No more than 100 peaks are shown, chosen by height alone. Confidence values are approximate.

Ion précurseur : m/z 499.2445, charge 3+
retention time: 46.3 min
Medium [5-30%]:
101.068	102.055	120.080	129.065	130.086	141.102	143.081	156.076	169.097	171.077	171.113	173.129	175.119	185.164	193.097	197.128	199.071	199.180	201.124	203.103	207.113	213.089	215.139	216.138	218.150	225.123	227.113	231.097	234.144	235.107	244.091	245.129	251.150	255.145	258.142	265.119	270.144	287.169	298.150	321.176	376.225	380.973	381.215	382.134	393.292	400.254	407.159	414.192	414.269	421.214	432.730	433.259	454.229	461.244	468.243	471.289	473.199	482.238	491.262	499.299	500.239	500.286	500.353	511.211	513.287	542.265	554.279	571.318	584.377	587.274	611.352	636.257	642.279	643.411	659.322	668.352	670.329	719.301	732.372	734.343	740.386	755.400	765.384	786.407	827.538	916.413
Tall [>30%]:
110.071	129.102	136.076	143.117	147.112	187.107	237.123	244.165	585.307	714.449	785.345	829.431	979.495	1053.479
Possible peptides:
1. LTDLHGNNYSYAK, 99%
Calculated monoisotopic mass: 1494.7103 Da
Precursor error: +0.9 ppm
Bond coverage: 7 of 12
Protein: 3'(2'),5'-bisphosphate nucleotidase 1 (g.39801, A0A1B6F288)
Order taken from the database: L1-T2, D3-L4, G6-Y9
Peak annotations: 136.076 (Imm-Y), 129.102 (y1-H2O), 147.112 (y1), 1053.479 (y9), 110.071 (Imm-H), 734.343 (b7-NH3), 215.139 (b2), 468.243 (y4), 130.086 (y1-NH3), 197.128 (b2-H2O), 916.413 (y8), 201.124 (y2-NH3), 218.150 (y2), 381.215 (y3)

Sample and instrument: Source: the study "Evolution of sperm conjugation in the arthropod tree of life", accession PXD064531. Conditions of this sample: organism: Cuerna striata; material: spermatostyles (pooled from several males); extract: SDS-PAGE gel slice, in-gel tryptic digest; fraction: gel slice 3. Proteolytic enzyme: trypsin. The experiment used Orbitrap Fusion Lumos as its mass spectrometer.